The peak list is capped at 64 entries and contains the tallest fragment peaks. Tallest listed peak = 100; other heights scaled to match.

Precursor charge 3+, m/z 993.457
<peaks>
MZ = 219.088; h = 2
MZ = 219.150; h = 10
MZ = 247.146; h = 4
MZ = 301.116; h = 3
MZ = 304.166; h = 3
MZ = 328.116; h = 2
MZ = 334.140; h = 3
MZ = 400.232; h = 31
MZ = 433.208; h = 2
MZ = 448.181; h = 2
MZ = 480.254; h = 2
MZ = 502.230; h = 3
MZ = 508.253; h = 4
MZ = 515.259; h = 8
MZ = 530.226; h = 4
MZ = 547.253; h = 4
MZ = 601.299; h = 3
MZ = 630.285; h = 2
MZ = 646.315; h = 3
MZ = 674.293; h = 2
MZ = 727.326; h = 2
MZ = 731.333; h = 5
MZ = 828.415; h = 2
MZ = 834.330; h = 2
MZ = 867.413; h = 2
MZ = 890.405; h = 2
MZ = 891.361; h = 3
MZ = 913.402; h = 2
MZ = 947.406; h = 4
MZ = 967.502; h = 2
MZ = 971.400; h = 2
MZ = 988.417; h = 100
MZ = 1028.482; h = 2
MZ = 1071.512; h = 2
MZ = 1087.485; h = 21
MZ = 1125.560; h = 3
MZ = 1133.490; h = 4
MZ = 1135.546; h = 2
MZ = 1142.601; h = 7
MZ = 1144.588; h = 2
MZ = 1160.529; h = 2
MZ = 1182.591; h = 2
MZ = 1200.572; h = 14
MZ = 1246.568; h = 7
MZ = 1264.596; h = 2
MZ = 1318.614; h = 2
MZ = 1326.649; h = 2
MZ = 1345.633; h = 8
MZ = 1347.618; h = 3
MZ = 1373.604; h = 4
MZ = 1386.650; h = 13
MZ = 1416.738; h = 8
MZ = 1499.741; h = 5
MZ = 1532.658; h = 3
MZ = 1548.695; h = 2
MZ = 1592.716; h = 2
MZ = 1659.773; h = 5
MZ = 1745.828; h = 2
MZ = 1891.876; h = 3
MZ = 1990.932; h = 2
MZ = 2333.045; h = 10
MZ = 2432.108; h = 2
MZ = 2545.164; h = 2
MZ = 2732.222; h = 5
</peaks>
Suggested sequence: VFGENVGYGTTGHC(+57.02)LWLVPC(+57.02)TDDGPAR
Estimated probability: 0.99
Could also be: none close
Mods: carbamidomethylation on C14 and carbamidomethylation on C20
Calculated mass: 2977.3487 Da
Intensity explained: 73%
Backbone bonds with an ion: 17 of 26
Protein match: Glyoxalase-like domain protein (SRIMR7_06465, A0ABY3YUS9)
Species: Streptomyces rimosus
Identified fragments:
988.417 → y9
400.232 → y4
1087.485 → y10
1200.572 → y11
1386.650 → y12
219.150 → a2
2333.045 → y21
515.259 → y5
1499.741 → y13
1659.773 → y14
731.333 → y7
2732.222 → y25
547.253 → b5
247.146 → b2
530.226 → b5-NH3
301.116 → int GEN
304.166 → b3
891.361 → y8
646.315 → b6
334.140 → int FGE
1891.876 → b17
1592.716 → b15
630.285 → y6
448.181 → int FGEN
971.400 → y9-NH3
2432.108 → y22
433.208 → b4
890.405 → y15-NH3++
1990.932 → b18
1028.482 → y18++

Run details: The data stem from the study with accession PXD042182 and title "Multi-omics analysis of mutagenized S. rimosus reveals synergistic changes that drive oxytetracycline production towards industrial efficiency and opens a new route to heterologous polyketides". Sampled organism(s): Streptomyces rimosus subsp. rimosus. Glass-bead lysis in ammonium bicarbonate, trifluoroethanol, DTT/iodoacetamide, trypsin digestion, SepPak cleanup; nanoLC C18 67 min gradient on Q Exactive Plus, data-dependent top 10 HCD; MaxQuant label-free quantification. Recorded for this sample: material: cells. The protease used was trypsin. Processing: isotope clusters collapsed and converted to charge 1; other peaks left as measured.